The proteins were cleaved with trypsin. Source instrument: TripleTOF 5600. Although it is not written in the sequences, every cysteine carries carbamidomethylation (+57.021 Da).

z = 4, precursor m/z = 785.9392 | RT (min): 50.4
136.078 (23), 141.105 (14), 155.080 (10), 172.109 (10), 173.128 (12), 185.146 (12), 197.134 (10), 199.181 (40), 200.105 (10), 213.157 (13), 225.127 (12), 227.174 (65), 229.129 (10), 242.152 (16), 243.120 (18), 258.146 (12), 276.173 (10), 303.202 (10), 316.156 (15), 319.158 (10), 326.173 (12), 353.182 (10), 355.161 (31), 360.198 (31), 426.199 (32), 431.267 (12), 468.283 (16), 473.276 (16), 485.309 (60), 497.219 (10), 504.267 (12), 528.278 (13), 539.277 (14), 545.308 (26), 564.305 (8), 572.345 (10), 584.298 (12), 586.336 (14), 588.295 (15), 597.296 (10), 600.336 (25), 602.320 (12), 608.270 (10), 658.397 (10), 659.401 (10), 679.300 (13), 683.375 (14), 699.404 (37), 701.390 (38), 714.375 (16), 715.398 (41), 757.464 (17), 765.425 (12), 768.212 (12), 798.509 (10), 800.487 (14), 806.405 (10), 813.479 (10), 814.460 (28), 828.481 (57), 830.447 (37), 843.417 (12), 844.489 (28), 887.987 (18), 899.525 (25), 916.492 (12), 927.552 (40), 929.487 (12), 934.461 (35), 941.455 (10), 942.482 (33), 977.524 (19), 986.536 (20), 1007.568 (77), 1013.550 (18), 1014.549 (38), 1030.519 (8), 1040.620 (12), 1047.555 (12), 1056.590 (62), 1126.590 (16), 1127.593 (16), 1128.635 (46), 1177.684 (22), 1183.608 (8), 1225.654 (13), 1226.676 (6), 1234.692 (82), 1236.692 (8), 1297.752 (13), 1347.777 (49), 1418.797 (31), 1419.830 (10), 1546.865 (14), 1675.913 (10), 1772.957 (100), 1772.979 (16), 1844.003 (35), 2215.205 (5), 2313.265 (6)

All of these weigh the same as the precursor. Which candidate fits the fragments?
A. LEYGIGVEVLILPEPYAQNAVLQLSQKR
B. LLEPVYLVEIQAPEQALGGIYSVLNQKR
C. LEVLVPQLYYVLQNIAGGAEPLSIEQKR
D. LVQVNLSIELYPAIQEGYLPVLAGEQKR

Result: B, LLEPVYLVEIQAPEQALGGIYSVLNQKR. Number of matched b and y ions: 1 for A, 22 for B, 1 for C and 2 for D.

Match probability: 99%
Assigned peaks: y3 = 431.267, y4 = 545.308, y5 = 658.397, y6 = 757.464, y7 = 844.489, y8 = 1007.568, y10 = 1177.684, y11 = 1234.692, y12 = 1347.777, y13 = 1418.797, y14 = 1546.865, y15 = 1675.913, y16 = 1772.957, y17 = 1844.003, y18 2+ = 986.536, y21 = 2313.265, b2 = 227.174, b6 = 715.398, b7 = 828.481, b8 = 927.552, b9 = 1056.590, b11 = 1297.752, y13-NH3 2+ = 701.390, y14-NH3 2+ = 765.425, y18-H2O 2+ = 977.524, a2 = 199.181, a7 = 800.487, int(LV) = 213.157, int(PEQ) = 355.161, int(QAPE) = 426.199, int(PVYL) = 473.276, int(PEQAL) = 539.277, int(PVYLV) = 572.345, immonium Y = 136.078